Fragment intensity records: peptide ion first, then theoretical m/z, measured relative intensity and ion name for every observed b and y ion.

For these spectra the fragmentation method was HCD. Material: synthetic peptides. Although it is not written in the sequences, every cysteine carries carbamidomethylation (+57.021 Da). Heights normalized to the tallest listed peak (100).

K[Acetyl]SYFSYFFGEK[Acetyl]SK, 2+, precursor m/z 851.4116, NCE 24
moz 147.113 rel_int 3 ion y(1)+
moz 234.145 rel_int 14 ion y(2)+
moz 258.145 rel_int 49 ion b(2)+
moz 404.250 rel_int 17 ion y(3)+
moz 421.208 rel_int 57 ion b(3)+
moz 533.293 rel_int 7 ion y(4)+
moz 568.277 rel_int 20 ion b(4)+
moz 590.314 rel_int 40 ion y(5)+
moz 655.309 rel_int 8 ion b(5)+
moz 722.843 rel_int 6 ion y(11)++
moz 737.383 rel_int 46 ion y(6)+
moz 818.372 rel_int 7 ion b(6)+
moz 884.451 rel_int 56 ion y(7)+
moz 965.440 rel_int 8 ion b(7)+
moz 1047.515 rel_int 51 ion y(8)+
moz 1112.509 rel_int 4 ion b(8)+
moz 1134.547 rel_int 100 ion y(9)+
moz 1281.615 rel_int 73 ion y(10)+
moz 1298.573 rel_int 2 ion b(10)+
moz 1444.678 rel_int 55 ion y(11)+
moz 1468.678 rel_int 3 ion b(11)+
moz 1531.710 rel_int 22 ion y(12)+
moz 1555.710 rel_int 1 ion b(12)+

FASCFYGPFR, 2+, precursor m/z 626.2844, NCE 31
moz 175.119 rel_int 10 ion y(1)+
moz 219.113 rel_int 49 ion b(2)+
moz 306.145 rel_int 10 ion b(3)+
moz 322.187 rel_int 1 ion y(2)+
moz 419.240 rel_int 13 ion y(3)+
moz 466.175 rel_int 3 ion b(4)+
moz 473.716 rel_int 6 ion y(7)++
moz 476.262 rel_int 68 ion y(4)+
moz 517.232 rel_int 2 ion y(8)++
moz 613.244 rel_int 1 ion b(5)+
moz 639.325 rel_int 85 ion y(5)+
moz 786.393 rel_int 75 ion y(6)+
moz 946.424 rel_int 35 ion y(7)+
moz 1033.456 rel_int 100 ion y(8)+
moz 1104.493 rel_int 23 ion y(9)+

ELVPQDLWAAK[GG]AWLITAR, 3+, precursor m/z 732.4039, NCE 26
moz 175.119 rel_int 1 ion y(1)+
moz 243.134 rel_int 40 ion b(2)+
moz 246.156 rel_int 1 ion y(2)+
moz 342.202 rel_int 11 ion b(3)+
moz 347.204 rel_int 6 ion y(3)+
moz 460.288 rel_int 9 ion y(4)+
moz 536.817 rel_int 4 ion y(8)++
moz 572.335 rel_int 4 ion y(9)++
moz 573.372 rel_int 10 ion y(5)+
moz 607.854 rel_int 3 ion y(10)++
moz 700.893 rel_int 2 ion y(11)++
moz 757.436 rel_int 1 ion y(12)++
moz 759.451 rel_int 12 ion y(6)+
moz 814.949 rel_int 2 ion y(13)++
moz 830.488 rel_int 11 ion y(7)+
moz 878.978 rel_int 2 ion y(14)++
moz 927.505 rel_int 100 ion y(15)++
moz 977.039 rel_int 10 ion y(16)++
moz 1072.626 rel_int 3 ion y(8)+
moz 1143.663 rel_int 3 ion y(9)+
moz 1214.700 rel_int 4 ion y(10)+
moz 1400.780 rel_int 2 ion y(11)+

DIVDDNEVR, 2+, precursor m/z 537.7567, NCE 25
moz 175.119 rel_int 5 ion y(1)+
moz 229.118 rel_int 48 ion b(2)+
moz 274.187 rel_int 4 ion y(2)+
moz 328.187 rel_int 6 ion b(3)+
moz 403.230 rel_int 2 ion y(3)+
moz 423.701 rel_int 19 ion y(7)++
moz 517.273 rel_int 7 ion y(4)+
moz 632.300 rel_int 16 ion y(5)+
moz 747.327 rel_int 67 ion y(6)+
moz 846.395 rel_int 100 ion y(7)+

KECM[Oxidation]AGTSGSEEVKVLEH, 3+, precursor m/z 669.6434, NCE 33
moz 156.077 rel_int 100 ion y(1)+
moz 258.145 rel_int 2 ion b(2)+
moz 283.109 rel_int 2 ion b(4)++
moz 285.119 rel_int 9 ion y(2)+
moz 313.187 rel_int 3 ion y(5)++
moz 318.628 rel_int 1 ion b(5)++
moz 347.138 rel_int 1 ion b(6)++
moz 362.721 rel_int 3 ion y(6)++
moz 397.662 rel_int 2 ion b(7)++
moz 398.203 rel_int 11 ion y(3)+
moz 418.175 rel_int 2 ion b(3)+
moz 491.764 rel_int 1 ion y(8)++
moz 497.272 rel_int 10 ion y(4)+
moz 535.280 rel_int 3 ion y(9)++
moz 563.791 rel_int 2 ion y(10)++
moz 565.211 rel_int 2 ion b(4)+
moz 607.307 rel_int 3 ion y(11)++
moz 625.367 rel_int 13 ion y(5)+
moz 636.248 rel_int 3 ion b(5)+
moz 686.341 rel_int 2 ion y(13)++
moz 693.269 rel_int 3 ion b(6)+
moz 721.860 rel_int 2 ion y(14)++
moz 724.435 rel_int 6 ion y(6)+
moz 794.317 rel_int 3 ion b(7)+
moz 805.363 rel_int 2 ion b(15)++
moz 853.478 rel_int 4 ion y(7)+
moz 875.393 rel_int 1 ion y(16)++
moz 938.371 rel_int 2 ion b(9)+
moz 982.520 rel_int 3 ion y(8)+
moz 1025.403 rel_int 2 ion b(10)+
moz 1069.552 rel_int 1 ion y(9)+
moz 1126.574 rel_int 2 ion y(10)+
moz 1154.445 rel_int 1 ion b(11)+
moz 1283.488 rel_int 2 ion b(12)+

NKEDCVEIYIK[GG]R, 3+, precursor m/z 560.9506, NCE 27
moz 175.119 rel_int 8 ion y(1)+
moz 265.674 rel_int 4 ion y(3)++
moz 324.126 rel_int 6 ion b(5)++
moz 347.206 rel_int 17 ion y(4)++
moz 373.661 rel_int 8 ion b(6)++
moz 403.748 rel_int 10 ion y(5)++
moz 417.257 rel_int 27 ion y(2)+
moz 438.182 rel_int 15 ion b(7)++
moz 494.724 rel_int 4 ion b(8)++
moz 530.341 rel_int 44 ion y(3)+
moz 647.245 rel_int 33 ion b(5)+
moz 693.404 rel_int 100 ion y(4)+
moz 719.853 rel_int 3 ion y(10)++
moz 746.314 rel_int 23 ion b(6)+
moz 783.901 rel_int 6 ion y(11)++
moz 806.488 rel_int 50 ion y(5)+
moz 875.356 rel_int 54 ion b(7)+
moz 935.531 rel_int 27 ion y(6)+
moz 988.440 rel_int 20 ion b(8)+
moz 1151.504 rel_int 5 ion b(9)+

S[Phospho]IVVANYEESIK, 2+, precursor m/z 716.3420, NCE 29
moz 147.113 rel_int 9 ion y(1)+
moz 260.197 rel_int 3 ion y(2)+
moz 281.090 rel_int 21 ion b(2)+
moz 347.229 rel_int 6 ion y(3)+
moz 380.158 rel_int 39 ion b(3)+
moz 476.271 rel_int 8 ion y(4)+
moz 479.227 rel_int 5 ion b(4)+
moz 526.767 rel_int 3 ion y(9)++
moz 576.301 rel_int 6 ion y(10)++
moz 605.314 rel_int 7 ion y(5)+
moz 768.377 rel_int 13 ion y(6)+
moz 882.420 rel_int 35 ion y(7)+
moz 953.457 rel_int 100 ion y(8)+
moz 1052.526 rel_int 94 ion y(9)+
moz 1151.594 rel_int 23 ion y(10)+

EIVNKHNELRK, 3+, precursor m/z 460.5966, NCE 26
moz 147.113 rel_int 4 ion y(1)+
moz 243.134 rel_int 7 ion b(2)+
moz 330.195 rel_int 6 ion y(5)++
moz 398.725 rel_int 13 ion y(6)++
moz 416.298 rel_int 7 ion y(3)+
moz 418.225 rel_int 3 ion b(7)++
moz 456.245 rel_int 3 ion b(4)+
moz 462.772 rel_int 14 ion y(7)++
moz 519.794 rel_int 52 ion y(8)++
moz 545.341 rel_int 6 ion y(4)+
moz 569.328 rel_int 100 ion y(9)++
moz 617.339 rel_int 14 ion b(10)++
moz 625.870 rel_int 6 ion y(10)++
moz 659.383 rel_int 14 ion y(5)+
moz 796.442 rel_int 12 ion y(6)+

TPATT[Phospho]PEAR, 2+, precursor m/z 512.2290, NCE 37
moz 175.119 rel_int 19 ion y(1)+
moz 199.108 rel_int 29 ion b(2)+
moz 246.156 rel_int 34 ion y(2)+
moz 270.145 rel_int 16 ion b(3)+
moz 461.705 rel_int 22 ion y(8)++
moz 472.251 rel_int 100 ion y(4)+

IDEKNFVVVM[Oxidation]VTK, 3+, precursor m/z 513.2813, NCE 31
moz 147.113 rel_int 19 ion y(1)+
moz 229.118 rel_int 15 ion b(2)+
moz 248.160 rel_int 12 ion y(2)+
moz 297.170 rel_int 4 ion y(5)++
moz 346.704 rel_int 7 ion y(6)++
moz 347.229 rel_int 12 ion y(3)+
moz 374.187 rel_int 3 ion b(6)++
moz 486.256 rel_int 5 ion b(4)+
moz 494.264 rel_int 23 ion y(4)+
moz 590.842 rel_int 7 ion y(10)++
moz 593.333 rel_int 49 ion y(5)+
moz 600.299 rel_int 11 ion b(5)+
moz 655.363 rel_int 12 ion y(11)++
moz 692.401 rel_int 100 ion y(6)+
moz 712.876 rel_int 44 ion y(12)++
moz 747.367 rel_int 58 ion b(6)+
moz 791.470 rel_int 10 ion y(7)+
moz 846.436 rel_int 16 ion b(7)+
moz 938.538 rel_int 8 ion y(8)+
moz 945.504 rel_int 6 ion b(8)+
moz 1052.581 rel_int 12 ion y(9)+

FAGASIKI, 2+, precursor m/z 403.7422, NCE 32
moz 132.102 rel_int 8 ion y(1)+
moz 219.113 rel_int 46 ion b(2)+
moz 260.197 rel_int 100 ion y(2)+
moz 276.134 rel_int 18 ion b(3)+
moz 347.171 rel_int 3 ion b(4)+
moz 373.281 rel_int 13 ion y(3)+
moz 434.203 rel_int 3 ion b(5)+
moz 460.313 rel_int 15 ion y(4)+
moz 531.350 rel_int 6 ion y(5)+
moz 588.372 rel_int 69 ion y(6)+
moz 659.409 rel_int 51 ion y(7)+